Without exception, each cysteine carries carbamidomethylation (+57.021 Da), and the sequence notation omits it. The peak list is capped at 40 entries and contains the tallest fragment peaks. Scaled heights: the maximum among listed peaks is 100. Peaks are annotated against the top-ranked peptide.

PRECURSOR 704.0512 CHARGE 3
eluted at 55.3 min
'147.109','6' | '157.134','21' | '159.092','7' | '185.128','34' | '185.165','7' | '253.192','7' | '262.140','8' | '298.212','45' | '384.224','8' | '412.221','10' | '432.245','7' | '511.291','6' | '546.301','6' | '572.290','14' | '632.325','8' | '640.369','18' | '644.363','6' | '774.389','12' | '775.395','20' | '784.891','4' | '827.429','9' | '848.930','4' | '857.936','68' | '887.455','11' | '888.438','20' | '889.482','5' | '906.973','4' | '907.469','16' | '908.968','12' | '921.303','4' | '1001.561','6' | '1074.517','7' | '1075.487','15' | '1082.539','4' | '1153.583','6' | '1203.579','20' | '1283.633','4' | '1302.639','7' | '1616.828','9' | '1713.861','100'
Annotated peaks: 262.14 -> y2; 432.25 -> y4; 632.33 -> y6; 1075.49 -> y10; 1203.58 -> y11; 1302.64 -> y12; 1616.83 -> y16; 1713.86 -> y17; 906.97 -> y18²⁺; 185.13 -> b2; 298.21 -> b3; 848.93 -> y17-NH3²⁺; 157.13 -> a2; 412.22 -> int. PGSGL; 511.29 -> int. PGSGLV
Putative peptide: ALIVPGSGLVKDQAEAEGLDK
ID confidence: near certain, 99%
Modified residues: none | Theoretical neutral mass: 2109.1317 Da | Precursor error: +0.0 ppm | Intensity explained: 51% | Source protein: 3-isopropylmalate dehydratase (SMACR_01760, A0A8S8ZY95) | Protein positions: 388-408 | Observed mass: 2109.132 Da | Order taken from the database: A1-L2, G6-L9, D12-E15, A16-E17, G18-L19, D20-K21

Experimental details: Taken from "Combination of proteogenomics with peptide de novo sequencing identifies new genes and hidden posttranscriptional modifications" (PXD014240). Taxonomy: Sordaria macrospora. Sample conditions: strain: R19027 (wild type); genotype: wild type; genome: PRJNA391581; material: mycelium; time: 7 days; medium: BMM liquid medium; method: trypsin digestion, pH 8. enzyme=trypsin.